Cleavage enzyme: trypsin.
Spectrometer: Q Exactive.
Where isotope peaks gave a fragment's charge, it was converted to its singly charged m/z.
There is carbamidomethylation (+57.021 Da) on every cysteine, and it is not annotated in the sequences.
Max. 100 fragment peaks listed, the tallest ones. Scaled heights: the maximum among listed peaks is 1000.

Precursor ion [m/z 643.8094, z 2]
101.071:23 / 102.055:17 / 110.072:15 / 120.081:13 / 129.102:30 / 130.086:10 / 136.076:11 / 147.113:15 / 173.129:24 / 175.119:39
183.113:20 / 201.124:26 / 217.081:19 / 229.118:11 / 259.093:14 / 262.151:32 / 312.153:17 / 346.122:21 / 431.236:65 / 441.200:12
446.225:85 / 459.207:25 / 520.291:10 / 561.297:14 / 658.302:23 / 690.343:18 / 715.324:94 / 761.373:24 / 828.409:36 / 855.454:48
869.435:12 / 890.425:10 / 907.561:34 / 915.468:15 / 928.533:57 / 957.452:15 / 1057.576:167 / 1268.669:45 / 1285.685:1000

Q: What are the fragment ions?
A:
imm E	102.055
y1-H2O	129.102
y1-NH3	130.086
y1	147.113
a2	173.129
b2-H2O	183.113
b2	201.124
b3-H2O	312.153
b4-H2O	441.200
y4	446.225
b4	459.207
y6	658.302
y7	715.324
y8	828.409
y9	957.452

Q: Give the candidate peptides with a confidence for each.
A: LSEELGPDPSDK (99%)

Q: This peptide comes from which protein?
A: Citrate synthase (NEMVEDRAFT_v1g82156, A7RI62), residues 283 to 294.